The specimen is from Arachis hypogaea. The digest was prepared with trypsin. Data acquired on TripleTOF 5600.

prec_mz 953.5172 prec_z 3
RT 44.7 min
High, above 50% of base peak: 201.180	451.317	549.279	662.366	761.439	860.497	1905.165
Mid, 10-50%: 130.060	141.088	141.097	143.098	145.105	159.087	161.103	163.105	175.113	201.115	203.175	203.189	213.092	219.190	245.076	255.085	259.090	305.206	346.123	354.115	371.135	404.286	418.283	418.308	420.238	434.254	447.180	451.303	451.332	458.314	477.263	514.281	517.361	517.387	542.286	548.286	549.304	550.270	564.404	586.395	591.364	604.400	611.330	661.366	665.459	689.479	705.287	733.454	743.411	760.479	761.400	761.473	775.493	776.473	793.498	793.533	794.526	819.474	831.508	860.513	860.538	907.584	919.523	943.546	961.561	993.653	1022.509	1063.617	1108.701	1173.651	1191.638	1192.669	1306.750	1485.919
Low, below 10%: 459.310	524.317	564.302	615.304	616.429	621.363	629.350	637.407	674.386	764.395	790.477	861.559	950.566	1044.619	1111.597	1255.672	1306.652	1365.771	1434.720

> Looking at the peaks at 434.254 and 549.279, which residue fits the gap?
The distance between the peaks is 115.025, which fits the residue mass of aspartate (D), 115.027.

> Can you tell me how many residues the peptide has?
Length: 19 residues.

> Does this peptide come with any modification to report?
Yes: an iTRAQ 8-plex tag on the N-terminus and an iTRAQ 8-plex tag on K19.

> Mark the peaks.
346.123 (int(TED)), 434.254 (b(1)), 451.317 (y(1)), 549.279 (b(2)), 564.404 (y(2)), 662.366 (b(3)), 665.459 (y(3)), 743.411 (b(4)-H2O), 761.439 (b(4)), 775.493 (y(4)-H2O), 776.473 (y(4)-NH3), 793.498 (y(4)), 860.497 (b(5)), 943.546 (b(6)-H2O), 961.561 (b(6)), 1173.651 (b(8)-H2O), 1191.638 (b(8)), 1306.652 (b(9))

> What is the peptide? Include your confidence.
- [iTRAQ8plex]-EDIVVTTEDEEWDSIQTLK[iTRAQ8plex] - firm, 99%